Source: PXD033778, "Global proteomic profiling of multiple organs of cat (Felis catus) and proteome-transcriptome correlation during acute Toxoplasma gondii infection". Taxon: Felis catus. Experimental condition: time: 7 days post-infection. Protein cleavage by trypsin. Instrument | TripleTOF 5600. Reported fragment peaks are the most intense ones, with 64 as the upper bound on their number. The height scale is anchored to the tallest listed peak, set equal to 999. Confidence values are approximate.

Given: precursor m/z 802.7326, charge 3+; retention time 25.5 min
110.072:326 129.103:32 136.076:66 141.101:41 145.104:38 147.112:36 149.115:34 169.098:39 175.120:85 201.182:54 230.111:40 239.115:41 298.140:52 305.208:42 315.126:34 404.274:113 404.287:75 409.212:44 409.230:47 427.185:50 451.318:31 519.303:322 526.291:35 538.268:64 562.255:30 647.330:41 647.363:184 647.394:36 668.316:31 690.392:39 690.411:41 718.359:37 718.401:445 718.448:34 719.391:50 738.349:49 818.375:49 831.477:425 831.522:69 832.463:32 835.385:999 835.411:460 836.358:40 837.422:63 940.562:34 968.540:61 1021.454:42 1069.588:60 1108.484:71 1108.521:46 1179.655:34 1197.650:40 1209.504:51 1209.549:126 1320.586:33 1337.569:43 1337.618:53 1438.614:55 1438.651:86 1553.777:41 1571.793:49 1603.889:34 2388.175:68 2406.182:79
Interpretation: (+304.21)-VDQALHTQTSADPAEEYAR
Probability: 0.99
Lower-ranked matches: -
Formula: C95[13C]7H160N29[15N]O37; Share of listed intensity explained: 70%; Bond coverage: 15 of 18; Protein match: Thimet oligopeptidase (THOP1, A0ABI7YAK7); Protein positions: 559-577; Taxon: Felis catus; Observed mass: 2405.176 Da
Peak assignments: y1 = 175.120, y3 = 409.212, y4 = 538.268, y6 = 738.349, y7 = 835.385, y9 = 1021.454, y10 = 1108.484, y11 = 1209.549, y12 = 1337.618, y13 = 1438.651, b1 = 404.287, b2 = 519.303, b3 = 647.363, b4 = 718.401, b5 = 831.477, b6 = 968.540, b7 = 1069.588, b8 = 1197.650, b12 = 1571.793, y7-NH3 = 818.375, y12-NH3 = 1320.586, b7-H2O++ = 526.291, b8-H2O = 1179.655, b12-H2O = 1553.777, a4 = 690.411, p = 2406.182, PA-CO internal = 141.101, PA internal = 169.098, TQ internal = 230.111, HT internal = 239.115, PAE internal = 298.140, DQA internal = 315.126, imm(H) = 110.072, imm(Y) = 136.076